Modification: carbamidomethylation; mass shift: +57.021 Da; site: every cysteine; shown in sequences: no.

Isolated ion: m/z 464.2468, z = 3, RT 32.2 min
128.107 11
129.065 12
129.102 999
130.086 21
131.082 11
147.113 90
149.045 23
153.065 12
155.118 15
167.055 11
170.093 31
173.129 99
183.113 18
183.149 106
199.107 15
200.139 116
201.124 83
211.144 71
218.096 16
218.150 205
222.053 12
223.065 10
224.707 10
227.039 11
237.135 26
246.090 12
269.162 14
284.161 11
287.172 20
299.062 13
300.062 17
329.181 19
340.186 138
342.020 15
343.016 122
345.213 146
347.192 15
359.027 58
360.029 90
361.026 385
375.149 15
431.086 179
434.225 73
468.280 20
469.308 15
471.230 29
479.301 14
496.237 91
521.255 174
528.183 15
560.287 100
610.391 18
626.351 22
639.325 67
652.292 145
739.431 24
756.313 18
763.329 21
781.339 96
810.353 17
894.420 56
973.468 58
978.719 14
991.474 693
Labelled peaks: 147.113 (y1+ +K), 218.150 (y2+ +A), 347.192 (y3+ +E), 434.225 (y4+ +S), 521.255 (y5+ +S), 652.292 (y6+ +M), 781.339 (y7+ +E), 894.420 (y8+ +L), 991.474 (y9+ +P), 496.237 (y9++), 560.287 (y10++ +K), 639.325 (y12++ +SA), 201.124 (b2+ +IS), 610.391 (b6+), 739.431 (b7+ +E), 129.102 (y1-H2O+), 130.086 (y1-NH3+), 200.139 (y2-H2O+), 329.181 (y3-H2O+), 763.329 (y7-H2O+), 973.468 (y9-H2O+), 183.113 (b2-H2O+), 479.301 (b5-H2O+), 173.129 (a2+), 183.149 (internal-PL-CO), 211.144 (internal-PL), 269.162 (internal-SAK-H2O), 287.172 (internal-SAK), 340.186 (internal-PLE), 375.149 (internal-SSEA), 468.280 (internal-KPLE)
Top candidate: ISAKPLEMSSEAK, 99%
Mods: none; Formula: C59H103N15O21S; Mass error: +0.9 ppm; From protein: StAR-related lipid transfer protein 7, mitochondrial (STARD7, Q9NQZ5); Residues: 336-348; Protein's organism: Homo sapiens; Precursor neutral mass: 1389.719 Da; Order taken from the database: none

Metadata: Species: Homo sapiens. The peptide ions were fragmented by HCD.